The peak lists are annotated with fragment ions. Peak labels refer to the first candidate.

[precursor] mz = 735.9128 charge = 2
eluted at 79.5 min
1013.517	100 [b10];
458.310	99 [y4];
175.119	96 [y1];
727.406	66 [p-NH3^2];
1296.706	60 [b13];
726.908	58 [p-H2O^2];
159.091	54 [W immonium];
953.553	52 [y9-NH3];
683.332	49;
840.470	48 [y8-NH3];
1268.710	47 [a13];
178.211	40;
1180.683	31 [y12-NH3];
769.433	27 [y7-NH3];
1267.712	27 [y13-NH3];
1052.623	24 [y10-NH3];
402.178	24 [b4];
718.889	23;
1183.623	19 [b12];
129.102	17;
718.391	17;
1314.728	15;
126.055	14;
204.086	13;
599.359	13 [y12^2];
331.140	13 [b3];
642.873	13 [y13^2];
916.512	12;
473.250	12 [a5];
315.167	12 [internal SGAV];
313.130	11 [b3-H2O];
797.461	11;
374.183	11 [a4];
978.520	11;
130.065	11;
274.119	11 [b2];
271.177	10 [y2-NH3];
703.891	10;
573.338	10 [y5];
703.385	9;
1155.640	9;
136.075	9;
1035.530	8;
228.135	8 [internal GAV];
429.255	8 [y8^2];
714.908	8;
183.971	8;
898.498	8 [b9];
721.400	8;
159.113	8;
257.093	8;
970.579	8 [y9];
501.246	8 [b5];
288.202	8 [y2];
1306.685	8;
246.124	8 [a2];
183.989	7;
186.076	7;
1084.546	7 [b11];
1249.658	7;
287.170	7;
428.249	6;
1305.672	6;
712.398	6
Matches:
1. WSGAVLAGRDAVLR: 99%
PTMs: none
Monoisotopic mass: 1469.8103 Da
Explained intensity: 73%
Bonds covered: 11 of 13
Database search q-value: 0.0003
Precursor neutral mass: 1469.811 Da
Specificity: one end was not made by the enzyme
Order not shown by the fragments: A7-R9

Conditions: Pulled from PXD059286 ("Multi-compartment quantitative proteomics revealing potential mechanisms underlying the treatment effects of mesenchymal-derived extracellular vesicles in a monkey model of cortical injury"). Origin (species): Macaca mulatta. Recorded for this sample: material: depleted plasma; health: cortical injury of primary motor cortex; time: 14 days after injury (before second infusion). The protease here was trypsin. Instrument: Orbitrap Fusion Lumos; fragmentation: HCD.